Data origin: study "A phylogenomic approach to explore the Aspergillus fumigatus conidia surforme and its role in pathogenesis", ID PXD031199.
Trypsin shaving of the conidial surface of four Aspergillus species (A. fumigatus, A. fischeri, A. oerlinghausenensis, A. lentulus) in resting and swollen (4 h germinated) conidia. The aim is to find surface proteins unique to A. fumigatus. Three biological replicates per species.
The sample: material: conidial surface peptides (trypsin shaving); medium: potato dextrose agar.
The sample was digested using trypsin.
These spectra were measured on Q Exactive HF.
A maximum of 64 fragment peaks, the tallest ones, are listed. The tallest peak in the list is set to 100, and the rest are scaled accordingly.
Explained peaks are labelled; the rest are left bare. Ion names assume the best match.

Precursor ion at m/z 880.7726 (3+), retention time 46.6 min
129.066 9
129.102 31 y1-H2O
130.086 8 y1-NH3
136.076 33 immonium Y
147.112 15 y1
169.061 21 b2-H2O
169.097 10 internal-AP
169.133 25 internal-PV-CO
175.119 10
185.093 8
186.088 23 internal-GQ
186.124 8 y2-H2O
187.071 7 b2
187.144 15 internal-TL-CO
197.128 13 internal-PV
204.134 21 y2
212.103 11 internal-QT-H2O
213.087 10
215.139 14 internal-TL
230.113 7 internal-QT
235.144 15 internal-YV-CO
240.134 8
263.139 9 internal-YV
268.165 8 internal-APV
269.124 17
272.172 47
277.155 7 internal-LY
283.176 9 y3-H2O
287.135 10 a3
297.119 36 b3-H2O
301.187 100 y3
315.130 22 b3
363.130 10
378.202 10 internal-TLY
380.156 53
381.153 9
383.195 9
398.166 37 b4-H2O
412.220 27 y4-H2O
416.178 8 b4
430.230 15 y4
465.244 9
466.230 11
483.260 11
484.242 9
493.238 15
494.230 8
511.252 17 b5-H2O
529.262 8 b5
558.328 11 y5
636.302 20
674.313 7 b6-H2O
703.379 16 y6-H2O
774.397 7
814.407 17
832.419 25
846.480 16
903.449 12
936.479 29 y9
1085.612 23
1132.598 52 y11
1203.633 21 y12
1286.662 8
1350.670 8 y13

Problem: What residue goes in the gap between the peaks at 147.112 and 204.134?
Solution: Peak-to-peak difference 57.022; matches glycine (G), residue mass 57.021.

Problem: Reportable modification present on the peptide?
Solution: Yes. Modification list: oxidation on M14.

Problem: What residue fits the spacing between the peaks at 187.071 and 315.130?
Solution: The residue mass of glutamine (Q) is 128.059, which matches the gap of 128.059.

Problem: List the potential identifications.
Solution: EGQTLYVGTNGGLM[+15.9949]APVGGTYKEPGK [99%]

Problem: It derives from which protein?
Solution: SMP-30/Gluconolactonase/LRE-like region domain-containing protein (NFIA_095630, A1DAQ3, Neosartorya fischeri), residues 335 to 360.

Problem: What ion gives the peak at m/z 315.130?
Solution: For m/z 315.130, the assignment is b3: the first 3 residues (EGQ), charge 1+.